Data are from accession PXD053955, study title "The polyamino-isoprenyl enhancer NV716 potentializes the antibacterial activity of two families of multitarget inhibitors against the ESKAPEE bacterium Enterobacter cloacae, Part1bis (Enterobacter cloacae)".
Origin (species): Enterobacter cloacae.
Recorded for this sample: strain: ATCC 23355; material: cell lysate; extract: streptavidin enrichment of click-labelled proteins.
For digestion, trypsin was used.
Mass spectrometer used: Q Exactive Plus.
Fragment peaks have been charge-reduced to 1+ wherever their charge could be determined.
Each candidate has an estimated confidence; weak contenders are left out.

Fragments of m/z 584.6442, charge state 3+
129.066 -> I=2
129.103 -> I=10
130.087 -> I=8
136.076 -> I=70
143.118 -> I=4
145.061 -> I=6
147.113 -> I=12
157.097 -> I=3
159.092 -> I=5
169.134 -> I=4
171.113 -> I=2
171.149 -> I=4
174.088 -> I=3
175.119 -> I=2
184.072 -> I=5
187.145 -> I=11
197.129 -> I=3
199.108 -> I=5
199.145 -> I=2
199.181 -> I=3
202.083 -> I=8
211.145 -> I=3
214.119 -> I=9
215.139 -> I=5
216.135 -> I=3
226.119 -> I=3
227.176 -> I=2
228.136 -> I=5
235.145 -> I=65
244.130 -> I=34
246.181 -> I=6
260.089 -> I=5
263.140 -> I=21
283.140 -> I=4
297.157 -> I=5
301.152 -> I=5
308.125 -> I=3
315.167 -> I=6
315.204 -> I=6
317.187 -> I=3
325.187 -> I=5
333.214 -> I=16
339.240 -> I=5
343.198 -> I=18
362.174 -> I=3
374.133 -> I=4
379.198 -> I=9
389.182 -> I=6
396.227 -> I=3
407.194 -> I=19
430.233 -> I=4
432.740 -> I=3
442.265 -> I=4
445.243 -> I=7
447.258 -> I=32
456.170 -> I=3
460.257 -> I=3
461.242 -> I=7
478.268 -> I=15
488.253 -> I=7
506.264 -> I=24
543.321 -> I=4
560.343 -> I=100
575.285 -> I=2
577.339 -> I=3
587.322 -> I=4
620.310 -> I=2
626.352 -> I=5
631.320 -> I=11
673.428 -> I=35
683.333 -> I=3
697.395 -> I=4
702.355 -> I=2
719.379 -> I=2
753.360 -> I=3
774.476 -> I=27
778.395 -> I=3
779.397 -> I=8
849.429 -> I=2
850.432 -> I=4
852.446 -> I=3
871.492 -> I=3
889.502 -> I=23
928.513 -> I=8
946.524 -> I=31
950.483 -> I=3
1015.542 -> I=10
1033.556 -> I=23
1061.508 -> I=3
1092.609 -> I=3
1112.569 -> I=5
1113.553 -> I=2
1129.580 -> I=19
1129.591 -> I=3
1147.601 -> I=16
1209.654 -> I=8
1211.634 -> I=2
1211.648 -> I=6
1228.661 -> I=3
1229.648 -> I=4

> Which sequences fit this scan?
  VYSGVVNSGDTILNSVK, 0.99

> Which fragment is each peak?
147.113 y1, 246.181 y2, 333.214 y3, 447.258 y4, 560.343 y5, 673.428 y6, 774.476 y7, 889.502 y8, 946.524 y9, 1033.556 y10, 1147.601 y11, 263.140 b2, 407.194 b4, 506.264 b5, 719.379 b7, 129.103 y1-H2O, 130.087 y1-NH3, 315.204 y3-H2O, 430.233 y4-NH3, 543.321 y5-NH3, 871.492 y8-H2O, 928.513 y9-H2O, 1015.542 y10-H2O, 1129.580 y11-H2O, 1228.661 y12-H2O, 1229.648 y12-NH3, 389.182 b4-H2O, 488.253 b5-H2O, 587.322 b6-H2O, 702.355 b7-NH3, 235.145 a2, 379.198 a4, 478.268 a5, 145.061 internal-SG, 157.097 internal-GV, 171.149 internal-VV-CO, 174.088 internal-NS-CO, 184.072 internal-NS-H2O, 187.145 internal-TI-CO, 197.129 internal-TI-H2O, 199.145 internal-VV, 199.181 internal-IL-CO, 202.083 internal-NS, 214.119 internal-VN, 215.139 internal-TI, 226.119 internal-SGV-H2O, 227.176 internal-IL, 228.136 internal-LN, 244.130 internal-SGV, 260.089 internal-SGD, 283.140 internal-VNS-H2O, 297.157 internal-LNS-H2O, 301.152 internal-VNS, 308.125 internal-YSG, 315.167 internal-LNS, 343.198 internal-SGVV, 374.133 internal-NSGD, 442.265 internal-TILN, 136.076 imm. Y

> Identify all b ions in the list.
b2, b4, b5 and b7.